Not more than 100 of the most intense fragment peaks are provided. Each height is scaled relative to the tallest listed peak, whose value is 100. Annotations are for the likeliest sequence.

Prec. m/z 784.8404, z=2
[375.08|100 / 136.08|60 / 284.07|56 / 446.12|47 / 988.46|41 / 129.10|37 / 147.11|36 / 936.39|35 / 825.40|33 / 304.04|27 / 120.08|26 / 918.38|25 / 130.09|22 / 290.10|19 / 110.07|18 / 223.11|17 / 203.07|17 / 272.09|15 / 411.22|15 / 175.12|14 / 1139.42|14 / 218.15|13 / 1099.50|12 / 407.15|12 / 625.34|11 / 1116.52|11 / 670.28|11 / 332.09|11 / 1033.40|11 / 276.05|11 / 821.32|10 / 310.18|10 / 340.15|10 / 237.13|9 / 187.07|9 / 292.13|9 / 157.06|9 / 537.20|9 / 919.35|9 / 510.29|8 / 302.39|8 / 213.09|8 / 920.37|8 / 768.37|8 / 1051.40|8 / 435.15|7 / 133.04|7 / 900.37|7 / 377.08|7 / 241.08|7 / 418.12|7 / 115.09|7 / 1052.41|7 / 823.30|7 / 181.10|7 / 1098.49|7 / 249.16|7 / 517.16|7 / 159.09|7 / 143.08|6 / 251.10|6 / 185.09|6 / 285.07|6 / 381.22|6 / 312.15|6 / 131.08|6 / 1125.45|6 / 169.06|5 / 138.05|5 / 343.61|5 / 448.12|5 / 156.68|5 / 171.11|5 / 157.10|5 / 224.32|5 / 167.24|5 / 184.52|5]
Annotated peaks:
ion	m/z
y1 +K	147.11
y2 +Y	310.18
y3 +T	411.22
y4 +V	510.29
y6 +EE	768.37
y7 +G	825.40
y8 +Y	988.46
y9 +Q	1116.52
b2 +SD	203.07
b3 +S	290.10
y1-H2O	129.10
y1-NH3	130.09
y9-NH3	1099.50
b3-H2O	272.09
b4-H2O	435.15
immonium Y	136.08
Call: SDSYQYGEEVTYK (99%)
Mods: none | Molecular formula: C69H97N15O27 | Explained intensity: 32% | Backbone bonds with an ion: 10 of 12 | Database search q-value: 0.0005 | Protein match: Complement factor H (CFH, P08603) | Protein's organism: Homo sapiens | Termini: one end was not made by the enzyme | Residues whose order the peaks leave open: S1-D2

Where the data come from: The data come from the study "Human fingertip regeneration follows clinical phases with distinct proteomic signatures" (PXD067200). Source species: Homo sapiens. Recorded for this sample: material: wound fluid; clinical group: fingertip amputation wound; treatment: silicone finger cap. Protease: trypsin. Recorded on Q Exactive HF.